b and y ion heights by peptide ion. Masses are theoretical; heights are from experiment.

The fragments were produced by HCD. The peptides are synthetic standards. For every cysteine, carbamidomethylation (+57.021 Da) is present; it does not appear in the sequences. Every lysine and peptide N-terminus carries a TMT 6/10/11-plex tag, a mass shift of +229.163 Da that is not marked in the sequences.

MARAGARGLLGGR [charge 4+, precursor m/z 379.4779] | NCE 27
145.085	2	y3++
175.119	16	y1
201.627	12	y4++
232.140	5	y2
289.162	100	y3
294.678	31	b3++
309.854	2	y10+++
315.187	34	b7+++
330.197	2	b4++
334.194	9	b8+++
358.707	2	b5++
361.211	18	b1
361.888	3	y11+++
371.889	6	b9+++
385.567	12	y12+++
394.226	11	b6++
400.248	19	y8++
402.246	62	y4
409.583	5	b10+++
428.590	15	b11+++
428.759	61	y9++
432.248	19	b2
447.598	41	b12+++
464.278	90	y10++
472.276	8	b7++
515.330	8	y5
557.329	2	b9++
572.352	20	y6

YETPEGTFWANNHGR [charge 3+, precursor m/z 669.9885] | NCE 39
175.119	12	y1
185.103	2	y3++
232.140	19	y2
242.125	1	y4++
299.146	4	y5++
334.665	7	y6++
369.199	14	y3
393.234	16	b1
427.704	7	y7++
483.242	14	y4
501.239	1	y8++
522.276	45	b2
597.285	36	y5
623.324	100	b3
668.322	73	y6
849.419	20	b5
854.402	42	y7
906.441	21	b6
1001.470	11	y8
1007.488	17	b7
1102.518	2	y9
1154.557	7	b8
1159.539	4	y10
1288.582	1	y11

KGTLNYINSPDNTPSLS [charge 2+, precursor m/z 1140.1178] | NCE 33
219.134	14	y2
403.219	100	y4
504.266	18	y5
587.428	34	b1
681.911	63	b8++
725.427	85	b9++
745.497	16	b3
830.389	37	y8
831.467	62	b11++
858.581	23	b4
888.488	68	b12++
939.012	52	b13++
972.624	41	b5
987.538	7	b14++
1031.054	11	b15++
1087.597	13	b16++
1135.688	57	b6
1248.772	47	b7
1362.815	59	b8
1449.847	36	b9
1661.926	6	b11

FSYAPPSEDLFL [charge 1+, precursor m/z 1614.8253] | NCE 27
377.239	5	b1
464.271	4	b2
627.334	15	b3
698.371	74	b4
795.424	9	b5
820.409	2	y7
917.461	100	y8
979.509	4	b7
988.499	9	y9
1108.551	10	b8
1151.562	1	y10
1223.578	23	b9
1238.594	2	y11
1336.662	13	b10
1483.731	14	b11

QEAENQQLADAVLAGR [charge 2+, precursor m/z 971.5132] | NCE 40
175.119	34	y1
232.140	12	y2
303.178	14	y3
358.229	50	b1
416.262	14	y4
487.271	57	b2
515.330	7	y5
558.308	34	b3
586.367	100	y6
687.351	33	b4
701.394	7	y7
772.431	6	y8
801.394	20	b5
885.515	6	y9
929.453	15	b6
1013.574	3	y10
1057.511	10	b7
1141.632	2	y11
1170.595	2	b8
1241.632	1	b9
1255.675	5	y12
1356.659	3	b10
1384.718	2	y13
1455.755	3	y14
1584.798	1	y15
1767.907	1	b15

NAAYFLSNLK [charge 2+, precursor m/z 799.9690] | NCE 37
344.213	66	b1
376.276	76	y1
415.250	74	b2
486.287	100	b3
489.360	31	y2
603.403	29	y3
649.351	85	b4
690.435	63	y4
796.419	71	b5
803.519	40	y5
909.503	37	b6
950.587	40	y6
996.535	18	b7
1110.578	21	b8
1113.651	31	y7
1184.688	19	y8
1223.662	13	b9
1255.725	16	y9

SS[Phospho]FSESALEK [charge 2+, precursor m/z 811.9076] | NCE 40
317.202	46	b1
376.276	100	y1
484.201	6	b2
505.318	47	y2
618.402	32	y3
689.440	19	y4
776.472	28	y5
905.514	7	y6
992.546	14	y7
1139.615	8	y8

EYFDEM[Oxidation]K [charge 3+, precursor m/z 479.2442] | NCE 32
262.159	10	y2++
326.681	2	y3++
376.276	99	y1
384.194	5	y4++
457.728	5	y5++
522.276	100	b2
523.311	41	y2
652.354	28	y3
669.345	15	b3
767.381	23	y4
784.371	25	b4
913.414	4	b5
914.449	3	y5